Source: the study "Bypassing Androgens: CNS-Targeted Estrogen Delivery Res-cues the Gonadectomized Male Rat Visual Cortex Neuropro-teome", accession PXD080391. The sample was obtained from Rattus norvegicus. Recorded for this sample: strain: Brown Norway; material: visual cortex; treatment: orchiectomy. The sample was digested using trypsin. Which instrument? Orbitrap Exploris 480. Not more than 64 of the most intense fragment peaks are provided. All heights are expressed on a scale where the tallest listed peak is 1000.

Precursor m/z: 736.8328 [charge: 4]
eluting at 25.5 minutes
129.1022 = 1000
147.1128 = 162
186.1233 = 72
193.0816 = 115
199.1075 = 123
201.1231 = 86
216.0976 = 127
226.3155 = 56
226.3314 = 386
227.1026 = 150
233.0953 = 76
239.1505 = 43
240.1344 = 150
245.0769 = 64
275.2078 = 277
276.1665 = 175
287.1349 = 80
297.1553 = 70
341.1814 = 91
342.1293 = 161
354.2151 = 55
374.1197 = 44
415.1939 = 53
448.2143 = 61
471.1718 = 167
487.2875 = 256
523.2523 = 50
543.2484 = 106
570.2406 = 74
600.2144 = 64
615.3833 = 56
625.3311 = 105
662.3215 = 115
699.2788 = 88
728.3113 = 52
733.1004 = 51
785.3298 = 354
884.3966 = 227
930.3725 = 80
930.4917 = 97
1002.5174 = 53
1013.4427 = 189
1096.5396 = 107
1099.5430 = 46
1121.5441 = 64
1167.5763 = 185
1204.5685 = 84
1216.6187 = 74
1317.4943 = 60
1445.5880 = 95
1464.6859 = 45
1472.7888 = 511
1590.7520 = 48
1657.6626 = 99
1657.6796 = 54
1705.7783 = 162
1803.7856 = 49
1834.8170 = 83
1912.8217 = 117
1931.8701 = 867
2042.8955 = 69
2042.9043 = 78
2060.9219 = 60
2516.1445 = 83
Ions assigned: 129.10: y1-H2O, 1931.87: y16, 785.33: b7, 275.21: y2, 487.29: y4, 884.40: b8, 1013.44: b9, 471.17: int(PEDE), 1705.78: y14, 147.11: y1, 342.13: int(PED), 341.18: int(KPD), 699.28: int(PEDEVE), 1204.57: y10, 1834.82: y15, 2042.90: y17-H2O, 570.24: int(PEDEV), 297.16: b3-H2O, 600.21: int(PEDEE), 2060.92: y17, 615.38: y5, 1002.52: y8, 728.31: int(PEDEEK), 523.25: b5-H2O, 1590.75: y13, 374.12: int(EDE)
Best hit: EGKPEDEVEPEDEEKSDEEEKPDKK
Conf.: confident
Other possibilities: none
Modifications: none; Monoisotopic mass: 2943.2993 Da; Explained intensity: 54%; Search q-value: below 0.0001; Protein: Transcription elongation factor A like 3 (Tceal6, M0RBL8); Species: Rattus norvegicus; Residues the ladder does not order: E1-E7, E13-K15, S16-D17, P22-D23
Probably co-isolated: SQAQQPQKEAALSS/2 at m/z 736.87, with 193.08: y2, 216.10: b2, 287.13: b3, 415.19: b4, 543.25: b5, 930.49: y9, 1096.54: b10, 1167.58: b11